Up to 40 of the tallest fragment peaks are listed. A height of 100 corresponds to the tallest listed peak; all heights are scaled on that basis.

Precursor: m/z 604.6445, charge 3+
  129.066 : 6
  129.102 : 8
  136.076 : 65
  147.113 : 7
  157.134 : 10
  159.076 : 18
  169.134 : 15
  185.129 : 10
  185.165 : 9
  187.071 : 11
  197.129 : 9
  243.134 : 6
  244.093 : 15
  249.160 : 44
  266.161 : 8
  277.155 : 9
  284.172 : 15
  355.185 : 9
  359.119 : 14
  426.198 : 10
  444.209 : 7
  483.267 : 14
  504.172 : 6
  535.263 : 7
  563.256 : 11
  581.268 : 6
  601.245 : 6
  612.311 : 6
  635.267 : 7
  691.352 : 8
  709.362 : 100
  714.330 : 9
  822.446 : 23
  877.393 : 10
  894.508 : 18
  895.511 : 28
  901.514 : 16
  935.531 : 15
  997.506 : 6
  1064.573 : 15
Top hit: IYGADDIELLPEAQHK
Estimated probability: 99%
Elemental formula: C81H126N20O27 | Calculated mass: 1810.9101 Da | Precursor error: +0.8 ppm | Intensity explained: 74% | Bond coverage: 10 of 15 | Measured neutral mass: 1810.912 Da
Labelled peaks:
- GA internal, 129.066
- y_1-H2O, 129.102
- Y immonium, 136.076
- y_1, 147.113
- AD-CO internal, 159.076
- AD internal, 187.071
- IE internal, 243.134
- GAD internal, 244.093
- a_2, 249.160
- y_2-H2O, 266.161
- b_2, 277.155
- y_2, 284.172
- y_6²⁺, 355.185
- GADD internal, 359.119
- PEAQ internal, 426.198
- y_4, 483.267
- PEAQH internal, 563.256
- y_5, 612.311
- b_6, 635.267
- y_6-H2O, 691.352
- y_6, 709.362
- y_7, 822.446
- b_8, 877.393
- y_8, 935.531
- y_9, 1064.573

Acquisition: organism=Dicentrarchus labrax. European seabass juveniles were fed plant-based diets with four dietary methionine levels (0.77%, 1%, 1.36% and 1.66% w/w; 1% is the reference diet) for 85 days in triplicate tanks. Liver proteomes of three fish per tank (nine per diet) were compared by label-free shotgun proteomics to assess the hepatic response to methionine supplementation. Experimental condition: material: liver; time: 85 days of feeding. The protease here was trypsin. Instrument of acquisition: Q Exactive.